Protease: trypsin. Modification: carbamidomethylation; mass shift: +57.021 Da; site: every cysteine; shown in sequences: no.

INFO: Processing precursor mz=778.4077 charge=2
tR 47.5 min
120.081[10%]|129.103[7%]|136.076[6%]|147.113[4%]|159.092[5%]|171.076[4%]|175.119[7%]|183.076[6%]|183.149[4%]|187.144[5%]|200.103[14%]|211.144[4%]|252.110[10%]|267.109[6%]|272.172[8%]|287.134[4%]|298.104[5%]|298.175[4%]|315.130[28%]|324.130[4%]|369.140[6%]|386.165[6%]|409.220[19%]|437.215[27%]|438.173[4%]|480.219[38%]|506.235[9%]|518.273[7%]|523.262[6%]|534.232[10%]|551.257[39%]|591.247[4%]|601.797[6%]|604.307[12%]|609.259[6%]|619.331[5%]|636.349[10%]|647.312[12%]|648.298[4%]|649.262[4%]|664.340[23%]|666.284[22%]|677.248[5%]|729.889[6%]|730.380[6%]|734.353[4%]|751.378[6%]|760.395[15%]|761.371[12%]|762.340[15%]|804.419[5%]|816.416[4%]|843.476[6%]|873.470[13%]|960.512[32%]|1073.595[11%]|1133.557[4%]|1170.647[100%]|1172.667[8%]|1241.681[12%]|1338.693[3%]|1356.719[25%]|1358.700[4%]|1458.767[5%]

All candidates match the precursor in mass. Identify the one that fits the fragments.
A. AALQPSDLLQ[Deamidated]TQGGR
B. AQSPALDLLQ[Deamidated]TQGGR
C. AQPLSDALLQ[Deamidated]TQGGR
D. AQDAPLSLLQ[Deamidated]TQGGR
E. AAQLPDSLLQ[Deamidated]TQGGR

Best fit: D
The number of matched b and y ions is 5 for A, 8 for B, 7 for C, 13 for D and 6 for E.

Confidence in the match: 0.95
Marked peaks: 175.119: y(1); 183.076: b(2)-NH3; 183.149: PL-CO internal; 200.103: b(2); 211.144: PL internal; 287.134: a(3); 298.104: b(3)-NH3; 298.175: PLS internal; 315.130: b(3); 369.140: b(4)-NH3; 386.165: b(4); 518.273: y(5); 647.312: y(6); 760.395: y(7); 873.470: y(8); 960.512: y(9); 1073.595: y(10); 1170.647: y(11); 1241.681: y(12); 1338.693: y(13)-H2O; 1356.719: y(13)